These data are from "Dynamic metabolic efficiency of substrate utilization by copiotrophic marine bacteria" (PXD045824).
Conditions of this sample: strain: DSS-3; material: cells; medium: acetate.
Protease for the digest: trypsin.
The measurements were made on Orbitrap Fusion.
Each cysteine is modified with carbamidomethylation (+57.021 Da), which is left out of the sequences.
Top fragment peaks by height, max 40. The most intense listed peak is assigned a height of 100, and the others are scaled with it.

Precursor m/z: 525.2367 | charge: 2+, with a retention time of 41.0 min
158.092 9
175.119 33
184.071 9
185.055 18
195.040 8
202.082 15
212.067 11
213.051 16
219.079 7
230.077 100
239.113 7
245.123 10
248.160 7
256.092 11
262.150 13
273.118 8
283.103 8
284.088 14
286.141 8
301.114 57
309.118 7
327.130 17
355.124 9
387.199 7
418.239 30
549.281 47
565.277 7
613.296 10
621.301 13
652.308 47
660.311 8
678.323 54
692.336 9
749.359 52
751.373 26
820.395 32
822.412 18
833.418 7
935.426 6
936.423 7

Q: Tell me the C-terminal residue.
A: Arginine, symbol R.

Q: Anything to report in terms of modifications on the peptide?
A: No modification to report.

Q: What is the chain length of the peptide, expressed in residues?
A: The peptide is 10 residues long.

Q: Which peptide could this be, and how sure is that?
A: DNAAEMGVSR
P(correct): 99%

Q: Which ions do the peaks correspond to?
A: 158.09 -> y1-NH3, 175.12 -> y1, 202.08 -> a2, 212.07 -> b2-H2O, 213.05 -> b2-NH3, 230.08 -> b2, 245.12 -> y2-NH3, 262.15 -> y2, 273.12 -> a3, 283.10 -> b3-H2O, 284.09 -> b3-NH3, 301.11 -> b3, 355.12 -> b4-NH3, 418.24 -> y4, 549.28 -> y5, 660.31 -> y6-H2O, 678.32 -> y6, 749.36 -> y7, 820.40 -> y8
Another precursor seems to contribute: LGDAAGAGSAMK, 2+, precursor 524.76. Ions: 286.14 -> b3, 613.30 -> b8, 621.30 -> y7, 692.34 -> y8, 935.43 -> y11